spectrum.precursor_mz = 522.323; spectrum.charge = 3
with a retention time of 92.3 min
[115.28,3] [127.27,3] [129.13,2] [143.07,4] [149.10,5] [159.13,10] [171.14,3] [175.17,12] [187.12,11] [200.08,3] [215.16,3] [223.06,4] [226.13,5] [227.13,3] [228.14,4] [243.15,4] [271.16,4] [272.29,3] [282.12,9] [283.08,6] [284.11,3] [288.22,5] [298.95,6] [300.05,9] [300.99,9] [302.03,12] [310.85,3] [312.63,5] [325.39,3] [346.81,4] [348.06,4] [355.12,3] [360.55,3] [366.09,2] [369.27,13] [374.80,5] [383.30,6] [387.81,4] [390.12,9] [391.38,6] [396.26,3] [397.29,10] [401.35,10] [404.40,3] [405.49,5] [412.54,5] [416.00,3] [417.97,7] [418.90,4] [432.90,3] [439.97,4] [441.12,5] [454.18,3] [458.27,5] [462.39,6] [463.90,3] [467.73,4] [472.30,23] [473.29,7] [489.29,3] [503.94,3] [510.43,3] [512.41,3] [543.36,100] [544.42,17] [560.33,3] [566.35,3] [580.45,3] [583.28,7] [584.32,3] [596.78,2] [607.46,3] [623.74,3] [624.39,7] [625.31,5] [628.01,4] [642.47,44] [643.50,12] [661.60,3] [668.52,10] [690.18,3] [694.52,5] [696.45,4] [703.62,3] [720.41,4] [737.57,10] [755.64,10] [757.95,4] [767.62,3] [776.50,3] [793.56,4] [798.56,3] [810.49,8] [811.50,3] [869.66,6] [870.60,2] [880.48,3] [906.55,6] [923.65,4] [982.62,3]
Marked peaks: {"y1": 175.17, "y2": 288.22, "y3": 401.35, "y4": 472.30, "y5": 543.36, "y6": 642.47, "y7": 755.64, "y8": 869.66, "y9": 982.62, "b2": 187.12, "b6": 696.45, "b7": 810.49, "b8": 923.65, "b5-NH3": 566.35, "a2": 159.13, "a6": 668.52, "y4 isotope": 473.29, "y5 isotope": 544.42, "y6 isotope": 643.50, "b7 isotope": 811.50, "y8 isotope": 870.60}
Assignment: VSPQK[+43.0058]LNLVAALIR
Confidence: weak, 55%
Other possibilities: [+43.0058]-VSPQKLNLVAALIR, very weak, 35%
Source protein: Large ribosomal subunit protein uL22 (rplV, A9W4Q6) | Location: 24-37 | Protein's organism: Methylorubrum extorquens | Observed mass: 1563.947 Da

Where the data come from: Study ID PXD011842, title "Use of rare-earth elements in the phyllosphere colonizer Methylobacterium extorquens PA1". Derived from Methylorubrum extorquens PA1. Experimental condition: strain: PA1; material: bacterial cells. Enzyme used for proteolysis: trypsin. These are HCD spectra acquired on Orbitrap Fusion. Low-resolution MS/MS; allow 0.5 m/z on fragment masses.